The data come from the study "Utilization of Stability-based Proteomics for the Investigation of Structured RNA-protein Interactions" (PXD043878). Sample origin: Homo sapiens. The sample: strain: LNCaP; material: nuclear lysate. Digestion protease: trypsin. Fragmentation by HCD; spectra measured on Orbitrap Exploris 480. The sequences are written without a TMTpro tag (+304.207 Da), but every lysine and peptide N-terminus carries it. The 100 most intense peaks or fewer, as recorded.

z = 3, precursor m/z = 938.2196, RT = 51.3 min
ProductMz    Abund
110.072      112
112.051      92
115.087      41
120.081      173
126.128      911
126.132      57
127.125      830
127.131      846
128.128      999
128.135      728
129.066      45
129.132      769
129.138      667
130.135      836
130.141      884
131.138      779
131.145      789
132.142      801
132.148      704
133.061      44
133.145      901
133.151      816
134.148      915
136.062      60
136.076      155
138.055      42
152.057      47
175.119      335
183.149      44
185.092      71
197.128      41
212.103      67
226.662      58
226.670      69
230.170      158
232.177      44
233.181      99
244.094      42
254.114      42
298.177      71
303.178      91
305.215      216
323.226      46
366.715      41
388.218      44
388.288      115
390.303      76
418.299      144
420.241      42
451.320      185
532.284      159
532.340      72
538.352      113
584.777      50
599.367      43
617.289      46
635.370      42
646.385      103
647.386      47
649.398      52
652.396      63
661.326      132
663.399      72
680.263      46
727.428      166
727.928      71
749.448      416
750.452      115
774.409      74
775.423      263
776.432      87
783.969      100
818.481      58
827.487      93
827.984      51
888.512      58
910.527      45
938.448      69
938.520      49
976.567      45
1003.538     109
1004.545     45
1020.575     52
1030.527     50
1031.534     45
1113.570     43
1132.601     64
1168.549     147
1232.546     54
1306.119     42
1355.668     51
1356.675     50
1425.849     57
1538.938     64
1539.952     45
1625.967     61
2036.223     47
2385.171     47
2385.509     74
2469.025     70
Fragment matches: tag reporter = 128.128, tag reporter = 134.148, tag reporter = 126.128, tag reporter = 133.145, tag reporter = 130.141, tag reporter = 127.131, tag reporter = 130.135, tag reporter = 127.125, tag reporter = 133.151, tag reporter = 132.142, tag reporter = 131.145, tag reporter = 131.138, tag reporter = 129.132, tag reporter = 128.135, tag reporter = 132.148, tag reporter = 129.138, y4 = 749.448, tag ion = 305.215, y1 = 451.320, b11++ = 727.428, y18+++ = 750.452, y2 = 538.352, b12++ = 783.969, b13++ = 827.487, b10++ = 663.399, LSP internal = 298.177, b11++ 13C = 727.928, y3 = 652.396, b13-H2O++ = 818.481, tag reporter = 126.132, b13++ 13C = 827.984, b15-H2O++ = 910.527, b9++ = 599.367, y3-NH3 = 635.370, y4-NH3++ = 366.715
Top candidate: TASRPAPLVQQLSPSLLPNSK (confidence 99%)
Source protein: ATPase MORC2 (MORC2, Q9Y6X9)
Residues whose order the peaks leave open: T1-S3, R4-V9, P14-L17